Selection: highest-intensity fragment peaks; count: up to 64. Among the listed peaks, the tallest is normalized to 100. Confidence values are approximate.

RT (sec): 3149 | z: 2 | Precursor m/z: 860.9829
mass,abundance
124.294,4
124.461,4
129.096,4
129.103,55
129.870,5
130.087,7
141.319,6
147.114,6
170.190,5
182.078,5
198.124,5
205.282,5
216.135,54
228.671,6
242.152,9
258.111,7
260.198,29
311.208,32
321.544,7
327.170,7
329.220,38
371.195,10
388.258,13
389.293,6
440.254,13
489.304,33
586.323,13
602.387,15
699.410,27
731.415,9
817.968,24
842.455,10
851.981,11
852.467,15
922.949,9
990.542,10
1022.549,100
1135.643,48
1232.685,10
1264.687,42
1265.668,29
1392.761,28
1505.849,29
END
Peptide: SKLQEIYQELTQLK, probability 99%
Modified residues: none | Formula: C77H129N19O25 | Calculated mass: 1719.9407 Da | Explained intensity: 82% | Bond coverage: 11 of 13 | Neutral mass: 1719.951 Da
Fragment ions:
  129.103 y1-H2O
  130.087 y1-NH3
  147.114 y1
  198.124 b2-H2O
  216.135 b2
  242.152 internal LQ
  258.111 internal QE
  260.198 y2
  311.208 b3-H2O
  329.220 b3
  371.195 internal LQE
  388.258 y3
  440.254 b4-NH3
  489.304 y4
  586.323 b5
  602.387 y5
  699.410 b6
  842.455 y7-NH3
  851.981 precursor-H2O++
  852.467 precursor-NH3++
  990.542 b8
  1022.549 y8
  1135.643 y9
  1264.687 y10
  1392.761 y11
  1505.849 y12

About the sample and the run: Species sampled: Homo sapiens. Cleaved with trypsin. The technique used to fragment the peptides was HCD.